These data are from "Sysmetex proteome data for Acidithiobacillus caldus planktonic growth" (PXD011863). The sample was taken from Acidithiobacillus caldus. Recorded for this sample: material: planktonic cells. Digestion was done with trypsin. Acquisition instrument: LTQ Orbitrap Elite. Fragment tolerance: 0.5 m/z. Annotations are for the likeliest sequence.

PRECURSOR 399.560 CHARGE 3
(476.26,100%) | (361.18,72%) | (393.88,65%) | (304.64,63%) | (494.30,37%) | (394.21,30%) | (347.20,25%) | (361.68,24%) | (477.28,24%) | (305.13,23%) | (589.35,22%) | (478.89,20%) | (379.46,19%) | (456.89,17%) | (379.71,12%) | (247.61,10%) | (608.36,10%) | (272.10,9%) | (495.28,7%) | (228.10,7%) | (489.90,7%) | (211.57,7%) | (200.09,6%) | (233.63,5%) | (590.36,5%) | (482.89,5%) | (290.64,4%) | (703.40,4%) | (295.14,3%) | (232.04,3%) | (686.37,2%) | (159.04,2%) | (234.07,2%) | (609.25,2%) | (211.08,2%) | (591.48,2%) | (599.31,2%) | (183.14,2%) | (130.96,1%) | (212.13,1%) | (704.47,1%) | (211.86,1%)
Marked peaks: y2 +PR (272.10); y4 +GF (476.26); y5 +L (589.35); y5++ (295.14); y6 +N (703.40); b4 (494.30); b4++ (247.61); b5 +N (608.36); b5++ (304.64); b6++ +L (361.18); y6-NH3 (686.37); precursor-H2O+++ (393.88); b4 13C (495.28); b5 13C (609.25); y6 13C (704.47)
Possible peptides:
1. TRVHNLGFPR, probability 90%
Mods: none | Elemental formula: C53H85N19O13 | Share of listed intensity explained: 61% | Backbone bonds with an ion: 4 of 9 | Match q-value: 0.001 | From protein: 5-methyltetrahydropteroyltriglutamate--homocysteine methyltransferase (metE, A0A1E7YXM6) | Residues: 2-11 | Precursor neutral mass: 1195.658 Da | Stretches of unproven order: T1-H4, G7-F8, P9-R10